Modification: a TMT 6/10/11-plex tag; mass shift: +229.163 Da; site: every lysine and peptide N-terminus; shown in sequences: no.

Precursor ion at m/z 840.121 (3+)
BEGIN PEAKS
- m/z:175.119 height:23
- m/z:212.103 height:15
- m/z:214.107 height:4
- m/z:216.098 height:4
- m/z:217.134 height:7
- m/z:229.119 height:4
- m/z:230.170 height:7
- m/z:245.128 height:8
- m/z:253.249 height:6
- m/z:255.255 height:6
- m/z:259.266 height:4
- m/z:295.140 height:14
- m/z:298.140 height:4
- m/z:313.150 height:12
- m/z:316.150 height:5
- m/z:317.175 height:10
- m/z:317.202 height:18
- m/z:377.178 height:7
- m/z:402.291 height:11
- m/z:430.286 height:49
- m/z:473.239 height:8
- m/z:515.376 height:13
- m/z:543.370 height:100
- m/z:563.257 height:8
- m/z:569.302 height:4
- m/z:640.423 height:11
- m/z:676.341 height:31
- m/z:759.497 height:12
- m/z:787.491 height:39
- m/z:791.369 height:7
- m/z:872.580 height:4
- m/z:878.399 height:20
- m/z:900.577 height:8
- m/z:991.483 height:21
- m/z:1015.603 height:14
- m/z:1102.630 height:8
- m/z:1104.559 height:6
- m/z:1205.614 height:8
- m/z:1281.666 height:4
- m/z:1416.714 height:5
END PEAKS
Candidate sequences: {"SLLPFIDSPNTLLSDLWSDR": "99%"}
Modified residues: only the fixed ones
Chemical formula: C112[13C]4H181N26[15N]O35
Matched intensity: 93%
Observed mass: 2517.341 Da
Termini: one end was not made by the enzyme
Stretches of unproven order: P9-N10, S18-D19
Fragment annotation: 175.12 (y(1)) | 212.10 (internal PN) | 216.10 (internal NT) | 217.13 (internal PF-CO) | 229.12 (internal ID) | 230.17 (tag ion) | 245.13 (internal PF) | 295.14 (internal PNT-H2O) | 298.14 (internal IDS-H2O) | 313.15 (internal PNT) | 316.15 (internal IDS) | 317.20 (b(1)) | 377.18 (y(3)) | 402.29 (a(2)) | 430.29 (b(2)) | 473.24 (internal PFID) | 515.38 (a(3)) | 543.37 (b(3)) | 563.26 (y(4)) | 640.42 (b(4)) | 676.34 (y(5)) | 759.50 (a(5)) | 787.49 (b(5)) | 791.37 (y(6)) | 872.58 (a(6)) | 878.40 (y(7)) | 900.58 (b(6)) | 991.48 (y(8)) | 1015.60 (b(7)) | 1102.63 (b(8)) | 1104.56 (y(9)) | 1205.61 (y(10)) | 1416.71 (y(12))

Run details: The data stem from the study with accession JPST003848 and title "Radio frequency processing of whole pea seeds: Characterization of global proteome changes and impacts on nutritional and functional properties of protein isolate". Taxonomy: Lathyrus oleraceus subsp. oleraceus. Sample details: material: seed protein isolate. The enzyme used for digestion was trypsin. Spectrometer: Q Exactive.